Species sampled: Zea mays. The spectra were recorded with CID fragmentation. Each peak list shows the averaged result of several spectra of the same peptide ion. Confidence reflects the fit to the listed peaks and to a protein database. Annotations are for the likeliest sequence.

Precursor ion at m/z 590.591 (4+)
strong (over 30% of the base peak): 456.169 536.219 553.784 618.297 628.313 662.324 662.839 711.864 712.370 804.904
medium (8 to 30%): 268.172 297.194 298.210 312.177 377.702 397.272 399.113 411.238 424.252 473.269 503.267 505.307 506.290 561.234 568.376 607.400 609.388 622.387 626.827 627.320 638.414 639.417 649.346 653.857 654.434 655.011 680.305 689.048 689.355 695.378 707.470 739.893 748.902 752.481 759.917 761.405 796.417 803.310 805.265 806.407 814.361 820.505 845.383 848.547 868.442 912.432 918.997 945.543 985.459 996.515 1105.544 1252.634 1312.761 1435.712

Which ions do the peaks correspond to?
[(312.177, "y2"), (411.238, "y3"), (695.378, "y6"), (945.543, "y8"), (473.269, "y8 2+"), (1105.544, "y9"), (1252.634, "y10"), (626.827, "y10 2+"), (662.324, "y11 2+"), (711.864, "y12 2+"), (761.405, "y13 2+"), (804.904, "y14 2+"), (655.011, "y17 3+"), (298.210, "b3"), (397.272, "b4"), (638.414, "b6"), (618.297, "y10-NH3 2+"), (796.417, "y14-NH3 2+"), (820.505, "b8-H2O"), (627.320, "y10 2+ iso1"), (712.370, "y12 2+ iso1")]

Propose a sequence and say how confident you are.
{"AIIVQILSVVAFC(cam)HLQGVVHR": "99%"}

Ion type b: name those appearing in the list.
b3, b4 and b6.

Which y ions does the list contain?
y2, y3, y6, y8, y9, y10, y11, y12, y13, y14 and y17.

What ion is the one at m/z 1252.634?
You are looking at y10 at m/z 1252.634, which corresponds to the last 10 residues (FCHLQGVVHR), charge 1+.